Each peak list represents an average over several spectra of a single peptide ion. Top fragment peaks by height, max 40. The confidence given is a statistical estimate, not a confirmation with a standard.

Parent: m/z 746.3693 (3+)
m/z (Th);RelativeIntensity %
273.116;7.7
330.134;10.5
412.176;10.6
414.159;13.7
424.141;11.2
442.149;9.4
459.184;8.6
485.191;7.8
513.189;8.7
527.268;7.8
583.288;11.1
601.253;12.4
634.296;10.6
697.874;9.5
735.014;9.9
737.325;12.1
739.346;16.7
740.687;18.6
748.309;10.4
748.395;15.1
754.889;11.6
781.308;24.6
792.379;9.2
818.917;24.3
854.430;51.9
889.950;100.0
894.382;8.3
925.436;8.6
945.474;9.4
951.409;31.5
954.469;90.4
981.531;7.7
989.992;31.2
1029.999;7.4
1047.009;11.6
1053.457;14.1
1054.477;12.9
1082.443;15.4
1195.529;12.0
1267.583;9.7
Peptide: GSNAEAAQDGLDKESYELLVK, 90%
Mods: none | Molecular formula: C95H153N25O37 | Intensity explained: 59% | Backbone bonds with an ion: 8 of 20 | Order not fixed by the main ion series: G1-S2, D9-S15, Y16-K21
Labelled peaks:
273.116 internal SNA
330.134 b4
442.149 b5-17
459.184 b5
513.189 b6-17
601.253 b7
737.325 b15(2+)
740.687 prec-17(3+)
754.889 y13(2+)
818.917 y14(2+)
854.430 y15(2+)
889.950 y16(2+)
945.474 y17-18(2+)
954.469 y17(2+)
989.992 y18(2+)
1047.009 y19(2+)

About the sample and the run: Species of origin: Zea mays. The spectra were recorded with CID fragmentation.